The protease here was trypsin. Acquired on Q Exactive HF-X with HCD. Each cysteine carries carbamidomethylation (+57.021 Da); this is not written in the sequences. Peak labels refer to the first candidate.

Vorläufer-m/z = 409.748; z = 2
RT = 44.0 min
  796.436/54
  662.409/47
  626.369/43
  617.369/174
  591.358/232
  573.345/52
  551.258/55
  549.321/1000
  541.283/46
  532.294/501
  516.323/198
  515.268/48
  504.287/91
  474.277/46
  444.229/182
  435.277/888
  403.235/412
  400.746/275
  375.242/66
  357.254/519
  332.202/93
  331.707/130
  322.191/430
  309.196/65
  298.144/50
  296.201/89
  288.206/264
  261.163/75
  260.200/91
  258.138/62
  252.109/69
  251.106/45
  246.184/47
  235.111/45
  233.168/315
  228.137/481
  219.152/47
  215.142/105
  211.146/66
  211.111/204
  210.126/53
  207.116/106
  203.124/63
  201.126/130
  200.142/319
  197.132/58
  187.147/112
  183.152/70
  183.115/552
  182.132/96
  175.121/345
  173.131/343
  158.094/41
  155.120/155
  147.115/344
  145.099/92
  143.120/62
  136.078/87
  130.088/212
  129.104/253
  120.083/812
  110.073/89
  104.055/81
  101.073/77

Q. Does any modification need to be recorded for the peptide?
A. The answer is no.

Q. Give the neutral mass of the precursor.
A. The neutral mass is 817.481 Da, from (m/z − 1.00728) × 2.

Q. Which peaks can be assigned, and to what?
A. 147.115 (y1+) | 260.200 (y2+) | 357.254 (y3+) | 591.358 (y5+) | 228.137 (b2+) | 129.104 (y1-H2O+) | 130.088 (y1-NH3+) | 573.345 (y5-H2O+) | 210.126 (b2-H2O+) | 211.111 (b2-NH3+) | 298.144 (b3-NH3+) | 444.229 (b4-H2O+) | 541.283 (b5-H2O+) | 101.073 (a1+) | 200.142 (a2+) | 400.746 (precursor-H2O++) | 120.083 (immonium F)

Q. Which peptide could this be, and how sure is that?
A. QVSFPLK (probable)

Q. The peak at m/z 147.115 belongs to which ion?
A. Ion: y1+. m/z: 147.115. Corresponds to the last residue (K), charge 1+.

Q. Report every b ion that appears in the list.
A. b2.

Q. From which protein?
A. Holo-[acyl-carrier-protein] synthase (acpS, A0A2R7ZVL4, Carnobacterium divergens), residues 22 to 28.